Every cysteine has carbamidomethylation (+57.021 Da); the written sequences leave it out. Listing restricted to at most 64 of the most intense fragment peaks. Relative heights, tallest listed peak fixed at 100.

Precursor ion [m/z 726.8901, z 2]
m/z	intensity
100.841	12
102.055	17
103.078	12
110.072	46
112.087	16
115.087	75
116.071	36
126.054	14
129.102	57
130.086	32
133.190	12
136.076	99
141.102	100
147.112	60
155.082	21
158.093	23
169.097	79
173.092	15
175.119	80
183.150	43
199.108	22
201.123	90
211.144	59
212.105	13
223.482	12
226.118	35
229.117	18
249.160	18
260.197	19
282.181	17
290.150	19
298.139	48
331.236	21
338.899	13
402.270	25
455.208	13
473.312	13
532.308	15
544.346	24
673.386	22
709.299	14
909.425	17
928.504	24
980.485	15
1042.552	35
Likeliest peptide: LPAEGGPSAEAAAALK (confidence 99%)
Mods: none
Elemental formula: C63H105N17O22
Calculated monoisotopic mass: 1451.7620 Da
Mass error: +2.5 ppm
Share of listed intensity explained: 38%
Cleavages seen: 11 of 15
Species: Chlamydomonas reinhardtii
Precursor neutral mass: 1451.766 Da
Matched peaks: y_1 = 147.112; y_2 = 260.197; y_3 = 331.236; y_4 = 402.270; y_5 = 473.312; y_6 = 544.346; y_7 = 673.386; y_10 = 928.504; y_12 = 1042.552; b_2 = 211.144; b_3 = 282.181; b_10 = 909.425; b_11 = 980.485; y_1-H2O = 129.102; y_1-NH3 = 130.086; a_2 = 183.150; int(GGP) = 212.105; int(PAE) = 298.139; Imm-E = 102.055

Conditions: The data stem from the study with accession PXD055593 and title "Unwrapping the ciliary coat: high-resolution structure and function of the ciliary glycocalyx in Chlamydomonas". The origin of the sample is Chlamydomonas reinhardtii. Recorded for this sample: strain: M32; genotype: wild type; material: isolated cilia. Digestion enzyme: trypsin. Measured on Q Exactive HF (HCD).